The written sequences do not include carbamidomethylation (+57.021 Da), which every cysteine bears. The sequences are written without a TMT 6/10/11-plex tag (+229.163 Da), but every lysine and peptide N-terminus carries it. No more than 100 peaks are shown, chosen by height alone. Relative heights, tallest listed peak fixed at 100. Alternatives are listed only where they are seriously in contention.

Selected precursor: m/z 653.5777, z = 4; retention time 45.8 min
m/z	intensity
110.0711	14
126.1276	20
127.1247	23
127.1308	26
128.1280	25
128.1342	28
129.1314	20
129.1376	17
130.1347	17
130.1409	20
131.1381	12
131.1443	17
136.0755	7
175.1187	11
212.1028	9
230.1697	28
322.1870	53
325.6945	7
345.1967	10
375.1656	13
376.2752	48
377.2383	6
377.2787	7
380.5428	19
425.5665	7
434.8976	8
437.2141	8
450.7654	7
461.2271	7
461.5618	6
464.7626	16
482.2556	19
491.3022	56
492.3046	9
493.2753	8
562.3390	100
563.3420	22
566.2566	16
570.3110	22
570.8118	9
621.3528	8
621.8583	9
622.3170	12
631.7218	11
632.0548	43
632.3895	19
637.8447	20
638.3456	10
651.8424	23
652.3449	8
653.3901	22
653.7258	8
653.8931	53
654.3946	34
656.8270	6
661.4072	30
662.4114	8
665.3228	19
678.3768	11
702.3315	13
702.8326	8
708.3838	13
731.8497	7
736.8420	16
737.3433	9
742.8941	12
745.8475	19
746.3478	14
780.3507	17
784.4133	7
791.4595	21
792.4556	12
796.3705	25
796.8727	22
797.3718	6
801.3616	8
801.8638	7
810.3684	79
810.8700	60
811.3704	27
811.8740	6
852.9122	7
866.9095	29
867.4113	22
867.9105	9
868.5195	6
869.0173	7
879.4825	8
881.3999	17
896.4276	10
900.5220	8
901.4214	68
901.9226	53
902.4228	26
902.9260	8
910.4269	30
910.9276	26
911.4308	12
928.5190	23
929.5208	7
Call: FHTVRDEECSELSMVADK
Est. probability: 0.99
Modified residues: only the fixed ones | Matched intensity: 59% | Bond coverage: 12 of 17 | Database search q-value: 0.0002
Annotation: 110.0711 immonium H; 126.1276 reporter ion; 127.1247 reporter ion; 127.1308 reporter ion; 128.1280 reporter ion; 128.1342 reporter ion; 129.1314 reporter ion; 129.1376 reporter ion; 130.1347 reporter ion; 130.1409 reporter ion; 131.1381 reporter ion; 131.1443 reporter ion; 230.1697 tag ion; 376.2752 y1; 377.2383 b1; 377.2787 y1 iso1; 491.3022 y2; 492.3046 y2 iso1; 493.2753 b6^2; 562.3390 y3; 563.3420 y3 iso1; 622.3170 b8^2; 661.4072 y4; 662.4114 y4 iso1; 702.3315 b9^2; 702.8326 b9^2 iso1; 736.8420 b10-H2O^2; 737.3433 b10-H2O^2 iso1; 745.8475 b10^2; 746.3478 b10^2 iso1; 801.3616 b11-H2O^2; 801.8638 b11-H2O^2 iso1; 810.3684 b11^2; 810.8700 b11^2 iso1; 811.3704 b11^2 iso2; 811.8740 b11^2 iso3; 866.9095 b12^2; 867.4113 b12^2 iso1; 867.9105 b12^2 iso2; 879.4825 y6; 901.4214 b13-H2O^2; 901.9226 b13-H2O^2 iso1; 902.4228 b13-H2O^2 iso2; 902.9260 b13-H2O^2 iso3; 910.4269 b13^2; 910.9276 b13^2 iso1; 911.4308 b13^2 iso2

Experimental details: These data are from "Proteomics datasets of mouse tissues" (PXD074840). organism=Mus musculus. Recorded for this sample: strain: C57BL/6N; sex: male and female mixed in TMT set. Protease for the digest: trypsin. Instrument: Orbitrap Exploris 240; fragmentation: HCD.